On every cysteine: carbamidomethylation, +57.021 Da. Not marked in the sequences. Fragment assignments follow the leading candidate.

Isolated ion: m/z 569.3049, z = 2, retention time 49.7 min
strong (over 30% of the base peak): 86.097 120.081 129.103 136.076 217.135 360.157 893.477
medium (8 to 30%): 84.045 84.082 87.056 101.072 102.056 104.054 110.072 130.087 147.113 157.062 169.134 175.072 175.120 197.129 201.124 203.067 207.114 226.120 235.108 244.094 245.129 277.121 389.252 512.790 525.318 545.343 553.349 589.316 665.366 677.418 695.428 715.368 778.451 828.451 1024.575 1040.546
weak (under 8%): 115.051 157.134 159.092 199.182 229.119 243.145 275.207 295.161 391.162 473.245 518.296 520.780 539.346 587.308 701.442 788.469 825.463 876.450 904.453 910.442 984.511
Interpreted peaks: 147.113 -> y1, 275.207 -> y2, 389.252 -> y3, 518.296 -> y4, 665.366 -> y5, 778.451 -> y6, 893.477 -> y7, 1040.546 -> y8, 520.780 -> y8²⁺, 245.129 -> b2, 360.157 -> b3, 473.245 -> b4, 129.103 -> y1-H2O, 130.087 -> y1-NH3, 876.450 -> y7-NH3, 217.135 -> a2, 201.124 -> int(DL-CO), 229.119 -> int(DL), 243.145 -> int(NK), 244.094 -> int(EN), 277.121 -> int(FE), 391.162 -> int(FEN), 84.045 -> imm E-H2O, 84.082 -> imm K-NH3, 86.097 -> imm L/I, 87.056 -> imm N, 102.056 -> imm E, 120.081 -> imm F
Interpretation: PFDLFENKK
Confidence: 99%
Lower-ranked matches: nothing close
Calculated mass: 1136.5866 Da; Precursor mass error: +7.6 ppm; Matched intensity: 58%; Bond coverage: 8 of 8; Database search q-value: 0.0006; Measured neutral mass: 1136.595 Da; Order not fixed by the main ion series: none

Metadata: Species of origin: Homo sapiens. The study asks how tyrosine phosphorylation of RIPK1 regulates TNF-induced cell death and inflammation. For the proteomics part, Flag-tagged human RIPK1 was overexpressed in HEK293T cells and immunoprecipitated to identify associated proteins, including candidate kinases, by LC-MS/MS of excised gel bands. Sample details: strain: HEK293T; material: cells; genotype: overexpression of Flag-tagged human RIPK1; treatment: anti-Flag pull-down of Flag-RIPK1; extract: anti-Flag immunoprecipitate, in-gel tryptic digest. The proteins underwent trypsin digestion. MS instrument: Orbitrap Fusion | fragmentation: HCD.